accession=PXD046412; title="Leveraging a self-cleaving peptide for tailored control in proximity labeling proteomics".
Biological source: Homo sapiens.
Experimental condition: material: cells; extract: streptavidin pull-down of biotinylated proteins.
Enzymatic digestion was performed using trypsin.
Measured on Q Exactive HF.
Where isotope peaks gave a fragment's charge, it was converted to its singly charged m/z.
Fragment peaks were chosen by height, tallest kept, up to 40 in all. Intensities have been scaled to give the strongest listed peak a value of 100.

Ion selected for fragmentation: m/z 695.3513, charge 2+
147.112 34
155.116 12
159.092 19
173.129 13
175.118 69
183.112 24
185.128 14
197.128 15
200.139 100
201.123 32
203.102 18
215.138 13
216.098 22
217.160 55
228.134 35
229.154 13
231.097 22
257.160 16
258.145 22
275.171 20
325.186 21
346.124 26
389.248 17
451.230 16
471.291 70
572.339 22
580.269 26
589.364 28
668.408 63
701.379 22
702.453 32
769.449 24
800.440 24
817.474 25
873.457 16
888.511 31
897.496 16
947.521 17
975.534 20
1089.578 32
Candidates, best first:
1. DGQNSADISITLR (confidence 99%)
Mods: none
Elemental formula: C56H96N18O23
Theoretical neutral mass: 1388.6896 Da
Intensity explained: 27%
Backbone bonds with an ion: 8 of 12
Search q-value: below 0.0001
Protein: Structural maintenance of chromosomes protein 6 (SMC6, Q96SB8)
Position in protein: 112-124
Taxon: Homo sapiens
Neutral mass: 1388.688 Da
Fragment ions: 175.118 is y1 | 702.453 is y6 | 1089.578 is y10 | 888.511 is y8 | 589.364 is y5 | 817.474 is y7 | 800.440 is y7-NH3 | 572.339 is y5-NH3 | 975.534 is y9 | 389.248 is y3